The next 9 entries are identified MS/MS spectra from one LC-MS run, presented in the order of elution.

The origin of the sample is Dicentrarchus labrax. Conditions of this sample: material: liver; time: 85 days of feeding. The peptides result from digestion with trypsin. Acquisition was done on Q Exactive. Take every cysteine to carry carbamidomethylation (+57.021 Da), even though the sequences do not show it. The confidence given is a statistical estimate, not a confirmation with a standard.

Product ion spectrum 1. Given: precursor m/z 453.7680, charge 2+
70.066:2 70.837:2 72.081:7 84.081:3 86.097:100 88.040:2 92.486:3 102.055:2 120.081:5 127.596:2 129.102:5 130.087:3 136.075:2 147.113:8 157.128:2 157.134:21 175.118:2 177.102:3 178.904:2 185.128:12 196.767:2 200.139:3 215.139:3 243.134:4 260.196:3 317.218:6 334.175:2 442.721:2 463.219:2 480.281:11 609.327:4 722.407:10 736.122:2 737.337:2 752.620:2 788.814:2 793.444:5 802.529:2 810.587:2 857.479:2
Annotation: 84.081 (K-NH3 immonium); 86.097 (L/I immonium); 102.055 (E immonium); 129.102 (y1-H2O); 130.087 (y1-NH3); 136.075 (Y immonium); 147.113 (y1); 157.134 (a2); 185.128 (b2); 215.139 (LE-CO internal); 243.134 (LE internal); 260.196 (y2); 317.218 (y3); 334.175 (YGI internal); 463.219 (LEYG internal); 480.281 (y4); 609.327 (y5); 722.407 (y6); 793.444 (y7)
Proposed sequence: LALEYGIK
Confidence in the match: 0.99
Close rivals: none
Error: -0.9 ppm
Bond coverage: 7 of 7

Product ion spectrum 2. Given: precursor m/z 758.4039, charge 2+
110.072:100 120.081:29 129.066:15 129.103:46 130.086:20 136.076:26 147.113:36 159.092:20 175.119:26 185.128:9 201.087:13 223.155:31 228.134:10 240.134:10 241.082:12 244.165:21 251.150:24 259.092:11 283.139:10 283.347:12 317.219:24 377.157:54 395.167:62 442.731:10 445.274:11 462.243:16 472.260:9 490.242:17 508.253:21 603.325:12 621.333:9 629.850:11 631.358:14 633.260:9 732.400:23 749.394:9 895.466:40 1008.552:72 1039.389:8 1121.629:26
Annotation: 110.072 (H immonium); 129.103 (y1-H2O); 130.086 (y1-NH3); 136.076 (Y immonium); 147.113 (y1); 159.092 (W immonium); 223.155 (HI-CO internal); 241.082 (b2-NH3); 251.150 (HI internal); 317.219 (y3); 377.157 (b3-H2O); 395.167 (b3); 445.274 (y4); 490.242 (b4-H2O); 508.253 (b4); 603.325 (b5-H2O); 621.333 (b5); 629.850 (y10++); 631.358 (y5); 732.400 (y6); 749.394 (precursor-H2O++); 895.466 (y7); 1008.552 (y8); 1121.629 (y9)
Proposed sequence: EQHIIYTWQGLK
Confidence in the match: 0.99
Close rivals: none
Error: +3.4 ppm
Bond coverage: 9 of 11

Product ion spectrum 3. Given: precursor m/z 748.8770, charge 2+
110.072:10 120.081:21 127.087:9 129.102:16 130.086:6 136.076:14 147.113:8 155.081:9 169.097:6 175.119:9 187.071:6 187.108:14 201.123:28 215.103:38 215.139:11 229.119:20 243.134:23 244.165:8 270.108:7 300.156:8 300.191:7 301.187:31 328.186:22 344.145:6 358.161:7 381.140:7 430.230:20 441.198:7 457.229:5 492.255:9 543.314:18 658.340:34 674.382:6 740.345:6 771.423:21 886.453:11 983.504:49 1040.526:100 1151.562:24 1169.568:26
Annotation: 127.087 (GP-CO internal); 129.102 (y1-H2O); 130.086 (y1-NH3); 147.113 (y1); 155.081 (GP internal); 187.071 (EG internal); 187.108 (a2); 201.123 (DI-CO internal); 215.103 (b2); 215.139 (IE-CO internal); 229.119 (DI internal); 243.134 (IE internal); 244.165 (y2); 270.108 (GPD internal); 300.156 (IEG internal); 300.191 (a3); 301.187 (y3); 328.186 (b3); 344.145 (DID internal); 358.161 (DIE internal); 430.230 (y4); 441.198 (PDID internal); 457.229 (b4); 492.255 (y9++); 543.314 (y5); 658.340 (y6); 771.423 (y7); 886.453 (y8); 983.504 (y9); 1040.526 (y10); 1151.562 (y11-H2O); 1169.568 (y11)
Proposed sequence: VDIEGPDIDIEGPK
Confidence in the match: 0.99
Close rivals: none
Error: -0.8 ppm
Bond coverage: 12 of 13

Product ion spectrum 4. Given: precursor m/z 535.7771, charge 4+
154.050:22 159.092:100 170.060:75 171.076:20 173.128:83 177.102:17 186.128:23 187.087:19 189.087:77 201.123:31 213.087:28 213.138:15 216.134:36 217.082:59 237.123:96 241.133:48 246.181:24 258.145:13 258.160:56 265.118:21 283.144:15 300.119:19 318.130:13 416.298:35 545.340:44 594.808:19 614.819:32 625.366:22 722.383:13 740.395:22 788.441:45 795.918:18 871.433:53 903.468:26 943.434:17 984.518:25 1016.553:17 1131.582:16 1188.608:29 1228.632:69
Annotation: 159.092 (W immonium); 258.160 (a2); 416.298 (y3); 545.340 (y4); 614.819 (y10++); 722.383 (y12++); 788.441 (y6); 795.918 (y13++); 903.468 (y7); 1016.553 (y8); 1131.582 (y9); 1228.632 (y10)
Proposed sequence: WVTYFSKPDIDGWELRK
Confidence in the match: 0.99
Close rivals: none
Error: +0.2 ppm
Bond coverage: 9 of 16
Likely also present: SETVGFIMDHLEVK/3 at m/z 535.60, with 217.082 (b2); 246.181 (y2); 318.130 (b3); 625.366 (y5); 740.395 (y6); 871.433 (y7); 984.518 (y8); 1188.608 (y10)

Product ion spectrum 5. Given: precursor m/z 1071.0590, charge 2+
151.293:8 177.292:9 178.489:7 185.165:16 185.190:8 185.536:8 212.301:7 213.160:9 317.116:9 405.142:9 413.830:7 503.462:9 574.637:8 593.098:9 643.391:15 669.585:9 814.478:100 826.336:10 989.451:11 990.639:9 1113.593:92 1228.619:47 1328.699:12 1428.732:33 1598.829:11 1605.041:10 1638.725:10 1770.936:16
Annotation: 185.165 (a2); 213.160 (b2); 814.478 (y7); 1113.593 (y10); 1228.619 (y11); 1428.732 (y13); 1598.829 (y15)
Proposed sequence: VLQDSGLTVDPSDPTLNLTR
Confidence in the match: 0.90
Close rivals: none
Error: +1.1 ppm
Bond coverage: 6 of 19

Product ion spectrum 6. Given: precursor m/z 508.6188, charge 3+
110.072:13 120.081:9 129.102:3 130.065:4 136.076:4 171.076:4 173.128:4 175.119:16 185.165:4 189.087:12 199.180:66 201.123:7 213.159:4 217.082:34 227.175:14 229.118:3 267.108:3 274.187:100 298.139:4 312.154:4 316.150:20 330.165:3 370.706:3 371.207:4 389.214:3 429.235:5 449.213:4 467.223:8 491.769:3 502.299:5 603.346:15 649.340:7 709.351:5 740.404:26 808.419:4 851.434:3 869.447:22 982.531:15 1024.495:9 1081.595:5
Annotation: 110.072 (H immonium); 173.128 (LS-CO internal); 175.119 (y1); 185.165 (VL-CO internal); 189.087 (SE-CO internal); 199.180 (a2); 201.123 (LS internal); 213.159 (VL internal); 217.082 (SE internal); 227.175 (b2); 229.118 (EV internal); 267.108 (EH internal); 274.187 (y2); 298.139 (SEV-H2O internal); 312.154 (LSE-H2O internal); 316.150 (SEV internal); 330.165 (LSE internal); 370.706 (y6++); 371.207 (y3-H2O); 389.214 (y3); 429.235 (LSEV internal); 467.223 (HTLD internal); 491.769 (y8++); 502.299 (y4); 603.346 (y5); 649.340 (y11++); 740.404 (y6); 851.434 (y7-H2O); 869.447 (y7); 982.531 (y8); 1081.595 (y9)
Proposed sequence: LLSEVLEHTLDVR
Confidence in the match: 0.99
Close rivals: none
Error: -0.6 ppm
Bond coverage: 10 of 12

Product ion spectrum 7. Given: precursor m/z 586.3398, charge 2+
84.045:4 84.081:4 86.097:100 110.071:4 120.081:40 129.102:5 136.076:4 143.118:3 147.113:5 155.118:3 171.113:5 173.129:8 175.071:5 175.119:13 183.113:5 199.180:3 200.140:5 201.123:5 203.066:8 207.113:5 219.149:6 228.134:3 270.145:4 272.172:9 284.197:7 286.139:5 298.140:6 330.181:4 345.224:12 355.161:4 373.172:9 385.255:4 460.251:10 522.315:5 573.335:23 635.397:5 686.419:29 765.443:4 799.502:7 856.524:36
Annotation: 86.097 (L/I immonium); 143.118 (IG-CO internal); 171.113 (IG internal); 173.129 (SI-CO internal); 175.071 (a2); 175.119 (y1); 183.113 (SI-H2O internal); 201.123 (SI internal); 203.066 (b2); 284.197 (IGL internal); 286.139 (DAV internal); 298.140 (b3-H2O); 345.224 (y3); 355.161 (b4-H2O); 373.172 (b4); 460.251 (y4); 573.335 (y5); 686.419 (y6); 799.502 (y7); 856.524 (y8)
Proposed sequence: DSIGLLLDAVR
Confidence in the match: 0.99
Close rivals: none
Error: +3.6 ppm
Bond coverage: 8 of 10

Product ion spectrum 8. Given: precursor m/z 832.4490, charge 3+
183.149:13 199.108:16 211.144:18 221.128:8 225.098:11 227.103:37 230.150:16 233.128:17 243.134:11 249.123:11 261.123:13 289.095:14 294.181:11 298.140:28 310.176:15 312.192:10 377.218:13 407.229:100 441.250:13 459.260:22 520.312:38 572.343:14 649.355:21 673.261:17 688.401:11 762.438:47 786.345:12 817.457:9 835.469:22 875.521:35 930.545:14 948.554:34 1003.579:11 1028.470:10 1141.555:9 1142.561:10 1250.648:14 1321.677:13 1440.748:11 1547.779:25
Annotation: 183.149 (PL-CO internal); 199.108 (PE-CO internal); 211.144 (PL internal); 221.128 (TF-CO internal); 227.103 (PE internal); 230.150 (b2); 233.128 (PY-CO internal); 243.134 (LE internal); 249.123 (TF internal); 261.123 (PY internal); 289.095 (CQ internal); 294.181 (b5++); 298.140 (PEA internal); 310.176 (y2); 312.192 (PLT internal); 377.218 (b3); 407.229 (y3); 459.260 (FPLT internal); 520.312 (y4); 572.343 (PLTFI internal); 649.355 (y5); 673.261 (PEASCQ internal); 688.401 (b6); 762.438 (y6); 817.457 (b7-H2O); 835.469 (b7); 875.521 (y7); 930.545 (b8-H2O); 948.554 (b8); 1003.579 (y8); 1250.648 (y10); 1321.677 (y11); 1547.779 (y13)
Proposed sequence: TKFPLTFIPEASCQILELPYK
Confidence in the match: 0.99
Close rivals: none
Error: +2.8 ppm
Bond coverage: 15 of 20

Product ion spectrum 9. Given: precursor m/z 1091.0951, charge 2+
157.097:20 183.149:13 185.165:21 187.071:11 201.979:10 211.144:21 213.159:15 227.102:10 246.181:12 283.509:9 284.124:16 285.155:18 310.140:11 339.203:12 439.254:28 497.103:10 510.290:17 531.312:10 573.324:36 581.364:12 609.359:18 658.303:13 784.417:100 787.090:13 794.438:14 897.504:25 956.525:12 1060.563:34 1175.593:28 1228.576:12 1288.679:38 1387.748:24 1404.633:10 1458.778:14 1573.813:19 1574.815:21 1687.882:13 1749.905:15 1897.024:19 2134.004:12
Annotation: 157.097 (b2); 183.149 (PL-CO internal); 185.165 (VL-CO internal); 187.071 (DA internal); 211.144 (PL internal); 213.159 (VL internal); 246.181 (y2); 285.155 (b3); 339.203 (QPL internal); 439.254 (PLLD internal); 510.290 (PLLDA internal); 573.324 (y5); 609.359 (PLLDAV internal); 784.417 (y7); 794.438 (b8); 897.504 (y8); 1060.563 (y9); 1175.593 (y10); 1288.679 (y11); 1387.748 (y12); 1458.778 (y13); 1573.813 (y14); 1574.815 (y14 M+1); 1897.024 (y17)
Proposed sequence: GVQPLLDAVLDYLPNPTEVK
Confidence in the match: 0.99
Close rivals: none
Error: +1.3 ppm
Bond coverage: 12 of 19